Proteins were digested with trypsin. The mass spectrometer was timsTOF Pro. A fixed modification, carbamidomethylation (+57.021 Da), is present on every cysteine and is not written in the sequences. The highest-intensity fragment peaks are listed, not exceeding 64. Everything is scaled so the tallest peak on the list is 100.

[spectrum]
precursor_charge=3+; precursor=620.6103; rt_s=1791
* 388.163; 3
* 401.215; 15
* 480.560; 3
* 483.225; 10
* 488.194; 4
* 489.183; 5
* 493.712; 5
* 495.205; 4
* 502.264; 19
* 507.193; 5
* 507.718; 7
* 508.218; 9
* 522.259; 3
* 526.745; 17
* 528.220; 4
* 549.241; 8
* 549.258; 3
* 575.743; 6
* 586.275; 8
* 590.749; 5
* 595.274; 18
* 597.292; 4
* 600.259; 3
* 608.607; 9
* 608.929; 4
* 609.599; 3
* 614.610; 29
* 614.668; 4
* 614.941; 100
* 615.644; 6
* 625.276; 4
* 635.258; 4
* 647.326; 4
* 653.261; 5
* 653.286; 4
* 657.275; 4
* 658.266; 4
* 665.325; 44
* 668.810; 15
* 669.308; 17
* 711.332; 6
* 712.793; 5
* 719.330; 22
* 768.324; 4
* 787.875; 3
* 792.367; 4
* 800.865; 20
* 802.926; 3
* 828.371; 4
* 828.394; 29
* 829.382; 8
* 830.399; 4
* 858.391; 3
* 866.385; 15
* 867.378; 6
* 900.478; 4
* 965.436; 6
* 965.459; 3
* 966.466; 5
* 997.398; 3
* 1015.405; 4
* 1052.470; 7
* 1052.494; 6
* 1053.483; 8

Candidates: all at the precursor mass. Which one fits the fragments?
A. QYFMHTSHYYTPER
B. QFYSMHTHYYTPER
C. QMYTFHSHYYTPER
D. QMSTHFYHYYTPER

Answer: C, QMYTFHSHYYTPER.

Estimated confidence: 99%
Peak identities:
ion	m/z
internal SHY	388.163
y(3)	401.215
y(7)++	483.225
y(4)	502.264
b(4)-NH3	507.193
b(8)-H2O++	507.718
y(8)++	526.745
y(9)-H2O++	586.275
y(9)++	595.274
p-H2O+++	614.610
p-NH3+++	614.941
y(5)-H2O	647.326
b(5)-H2O	653.286
y(5)	665.325
y(10)++	668.810
y(10)++ isotope	669.308
y(11)++	719.330
y(12)++	800.865
y(6)	828.394
y(13)++	866.385
y(7)	965.436
b(8)-NH3	1015.405
y(8)	1052.470